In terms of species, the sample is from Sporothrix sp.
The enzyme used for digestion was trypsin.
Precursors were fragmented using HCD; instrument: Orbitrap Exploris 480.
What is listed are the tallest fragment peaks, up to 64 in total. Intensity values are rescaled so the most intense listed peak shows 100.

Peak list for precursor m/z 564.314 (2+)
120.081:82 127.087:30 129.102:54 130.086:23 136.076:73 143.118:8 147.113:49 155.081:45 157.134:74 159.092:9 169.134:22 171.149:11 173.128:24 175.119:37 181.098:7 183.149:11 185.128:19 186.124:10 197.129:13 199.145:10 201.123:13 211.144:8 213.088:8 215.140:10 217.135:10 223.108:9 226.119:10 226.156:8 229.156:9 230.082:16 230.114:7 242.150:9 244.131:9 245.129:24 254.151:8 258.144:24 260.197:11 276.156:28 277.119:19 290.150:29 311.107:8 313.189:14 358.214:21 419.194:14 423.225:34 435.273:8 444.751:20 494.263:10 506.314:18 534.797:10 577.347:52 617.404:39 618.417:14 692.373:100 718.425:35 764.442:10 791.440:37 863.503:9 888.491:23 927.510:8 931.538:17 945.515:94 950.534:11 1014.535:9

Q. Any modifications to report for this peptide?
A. Yes, the peptide has oxidation on M4.

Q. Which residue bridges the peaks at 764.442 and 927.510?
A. Difference 163.068, in line with tyrosine (Y) (residue mass 163.063).

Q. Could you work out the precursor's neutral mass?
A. Result 1126.613 Da; calc: (m/z − 1.00728) × 2.

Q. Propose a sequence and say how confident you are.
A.
#1 LSYM(ox)PFIIK | 99%

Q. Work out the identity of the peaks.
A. imm F (120.081), imm Y (136.076), y1-H2O (129.102), y1 (147.113), y5 (617.404), a2 (173.128), y1-NH3 (130.086), int PFI (358.214), b2 (201.123), y8-CH4SO (950.534), y2 (260.197), y6 (764.442), y8 (1014.535), y7-CH4SO (863.503), y7 (927.510)

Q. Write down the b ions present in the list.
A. b2.

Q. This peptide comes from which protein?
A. Dihydrolipoamide acetyltransferase component of pyruvate dehydrogenase complex (SEPCBS57363_001550, A0ABP0DDY5, Sporothrix epigloea), residues 356 to 364.

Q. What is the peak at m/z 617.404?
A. m/z 617.404 is identified as y5, representing the last 5 residues (PFIIK), charge 1+.

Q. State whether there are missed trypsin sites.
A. No.